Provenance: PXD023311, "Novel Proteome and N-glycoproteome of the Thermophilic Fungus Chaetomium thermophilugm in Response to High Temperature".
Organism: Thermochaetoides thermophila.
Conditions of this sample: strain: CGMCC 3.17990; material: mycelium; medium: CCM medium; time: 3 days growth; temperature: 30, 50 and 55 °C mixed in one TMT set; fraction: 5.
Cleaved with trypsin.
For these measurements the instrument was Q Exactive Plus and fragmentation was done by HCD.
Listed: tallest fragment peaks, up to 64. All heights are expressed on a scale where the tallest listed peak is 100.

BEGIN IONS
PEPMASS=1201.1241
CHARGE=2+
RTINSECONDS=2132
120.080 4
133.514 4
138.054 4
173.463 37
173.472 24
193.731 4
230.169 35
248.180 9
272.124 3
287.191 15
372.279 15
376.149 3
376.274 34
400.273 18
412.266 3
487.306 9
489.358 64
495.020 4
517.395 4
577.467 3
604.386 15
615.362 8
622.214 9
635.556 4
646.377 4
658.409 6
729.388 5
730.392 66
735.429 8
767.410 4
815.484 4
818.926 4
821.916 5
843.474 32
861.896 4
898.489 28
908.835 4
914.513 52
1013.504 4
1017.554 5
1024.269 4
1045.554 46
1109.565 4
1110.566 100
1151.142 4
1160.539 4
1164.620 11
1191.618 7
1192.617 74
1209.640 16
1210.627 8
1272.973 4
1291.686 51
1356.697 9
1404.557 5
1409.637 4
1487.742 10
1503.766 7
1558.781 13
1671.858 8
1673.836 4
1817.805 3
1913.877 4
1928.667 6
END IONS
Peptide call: [TMT6plex]-GISQDLAMFVPDYMDIK[TMT6plex]
Estimated probability: 0.99
PTMs: a TMT 6/10/11-plex tag on the N-terminus and a TMT 6/10/11-plex tag on K17; Formula: C103[13C]8H175N21[15N]2O31S2; Precursor mass error: -5.8 ppm; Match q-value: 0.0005; Protein's organism: Chaetomium thermophilum
Peak identities: 120.080 is imm. F, 230.169 is whole tag, 287.191 is b1, 372.279 is a2, 376.149 is PDY internal, 376.274 is y1, 400.273 is b2, 487.306 is b3, 489.358 is y2, 604.386 is y3, 615.362 is b4, 622.214 is PDYMD internal, 730.392 is b5, 735.429 is y4, 815.484 is a6, 843.474 is b6, 898.489 is y5, 914.513 is b7, 1013.504 is y6, 1017.554 is a8, 1045.554 is b8, 1110.566 is y7, 1164.620 is a9, 1191.618 is y8-18, 1192.617 is b9, 1209.640 is y8, 1291.686 is b10, 1356.697 is y9, 1487.742 is y10, 1503.766 is b12, 1558.781 is y11, 1671.858 is y12